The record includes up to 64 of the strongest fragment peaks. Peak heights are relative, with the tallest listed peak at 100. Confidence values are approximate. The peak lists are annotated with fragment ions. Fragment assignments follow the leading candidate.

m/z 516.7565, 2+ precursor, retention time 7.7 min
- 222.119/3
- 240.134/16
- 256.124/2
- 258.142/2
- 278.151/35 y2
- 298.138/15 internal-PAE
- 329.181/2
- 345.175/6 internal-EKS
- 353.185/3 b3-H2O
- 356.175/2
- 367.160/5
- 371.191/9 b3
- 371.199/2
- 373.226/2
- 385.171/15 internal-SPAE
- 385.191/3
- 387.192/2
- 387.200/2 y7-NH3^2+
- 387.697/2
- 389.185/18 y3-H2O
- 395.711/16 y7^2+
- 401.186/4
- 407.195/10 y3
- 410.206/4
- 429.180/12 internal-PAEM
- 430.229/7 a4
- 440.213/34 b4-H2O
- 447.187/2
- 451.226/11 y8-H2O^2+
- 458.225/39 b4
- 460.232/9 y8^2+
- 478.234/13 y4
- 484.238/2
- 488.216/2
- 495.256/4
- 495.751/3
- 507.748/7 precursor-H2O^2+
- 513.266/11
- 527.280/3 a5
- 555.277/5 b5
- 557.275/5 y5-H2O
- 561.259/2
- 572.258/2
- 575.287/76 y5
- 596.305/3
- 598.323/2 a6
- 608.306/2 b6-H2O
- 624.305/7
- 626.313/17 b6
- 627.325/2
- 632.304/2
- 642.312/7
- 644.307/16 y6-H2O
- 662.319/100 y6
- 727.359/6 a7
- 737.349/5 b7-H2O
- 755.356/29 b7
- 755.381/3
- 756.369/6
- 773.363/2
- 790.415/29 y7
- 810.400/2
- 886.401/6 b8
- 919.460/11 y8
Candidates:
  [Acetyl]-AEKSPAEMK - confident, 99%
Modified residues: acetylation on the N-terminus; Precursor mass error: +2.6 ppm; Explained intensity: 83%; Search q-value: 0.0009; Observed mass: 1031.498 Da; Residues the ladder does not order: none

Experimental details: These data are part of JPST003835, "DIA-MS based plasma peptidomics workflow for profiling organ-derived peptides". Sampled organism(s): Mus musculus. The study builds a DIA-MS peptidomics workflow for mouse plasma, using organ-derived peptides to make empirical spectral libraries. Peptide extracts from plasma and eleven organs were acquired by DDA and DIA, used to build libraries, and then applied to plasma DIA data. Sample details: material: kidney; extract: endogenous peptide extract. These peptides were analyzed without prior protease digestion. Data acquired on timsTOF HT.